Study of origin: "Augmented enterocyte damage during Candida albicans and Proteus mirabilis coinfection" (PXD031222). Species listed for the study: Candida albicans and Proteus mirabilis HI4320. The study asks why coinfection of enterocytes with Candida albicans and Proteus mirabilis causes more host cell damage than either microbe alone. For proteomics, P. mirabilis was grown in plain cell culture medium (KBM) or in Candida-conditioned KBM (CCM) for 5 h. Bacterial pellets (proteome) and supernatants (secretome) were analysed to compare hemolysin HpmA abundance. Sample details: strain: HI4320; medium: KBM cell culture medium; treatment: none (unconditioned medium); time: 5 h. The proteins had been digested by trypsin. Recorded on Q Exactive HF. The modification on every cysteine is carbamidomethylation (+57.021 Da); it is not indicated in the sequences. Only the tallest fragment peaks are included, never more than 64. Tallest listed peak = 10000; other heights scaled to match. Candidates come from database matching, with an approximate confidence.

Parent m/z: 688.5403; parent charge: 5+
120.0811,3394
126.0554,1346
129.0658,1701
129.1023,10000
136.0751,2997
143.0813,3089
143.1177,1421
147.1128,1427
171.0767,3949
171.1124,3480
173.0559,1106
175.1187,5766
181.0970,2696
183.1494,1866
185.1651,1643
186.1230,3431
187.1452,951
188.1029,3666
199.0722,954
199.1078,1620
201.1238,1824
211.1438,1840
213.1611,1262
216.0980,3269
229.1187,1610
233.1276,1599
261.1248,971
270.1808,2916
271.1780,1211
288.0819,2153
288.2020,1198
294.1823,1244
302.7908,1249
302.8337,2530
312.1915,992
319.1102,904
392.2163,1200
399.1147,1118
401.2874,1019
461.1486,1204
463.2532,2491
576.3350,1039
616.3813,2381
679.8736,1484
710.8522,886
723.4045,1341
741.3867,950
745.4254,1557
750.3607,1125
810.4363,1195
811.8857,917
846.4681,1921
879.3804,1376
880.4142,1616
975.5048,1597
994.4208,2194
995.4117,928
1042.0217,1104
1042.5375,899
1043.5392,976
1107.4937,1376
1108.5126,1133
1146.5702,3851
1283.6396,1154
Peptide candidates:
1. NTGDDLDEGKPTLPLLHAMHHGNETESQLIR | 90%
PTMs: none; Formula: C145H232N44O51S; Calculated monoisotopic mass: 3437.6634 Da; Mass error: +0.5 ppm; Matched intensity: 31%; Cleavages seen: 14 of 30; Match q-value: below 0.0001; From protein: Octaprenyl diphosphate synthase (ispB, B4F2A5); Taxon: Proteus mirabilis; Order not shown by the fragments: N1-T2, G3-L13, P14-L16, A18-M19, G22-N23, S27-Q28
Peaks accounted for: 175.1187 (y1), 188.1029 (a2), 199.0722 (b2-NH3), 216.0980 (b2), 271.1780 (y2-NH3), 288.0819 (internal-GDD), 288.2020 (y2), 294.1823 (internal-PTL-H2O), 312.1915 (internal-PTL), 401.2874 (y3), 616.3813 (y5), 710.8522 (y12++), 745.4254 (y6), 811.8857 (y14++), 846.4681 (y7), 880.4142 (y15++), 975.5048 (y8), 1042.0217 (y18++), 1146.5702 (y10), 1283.6396 (y11)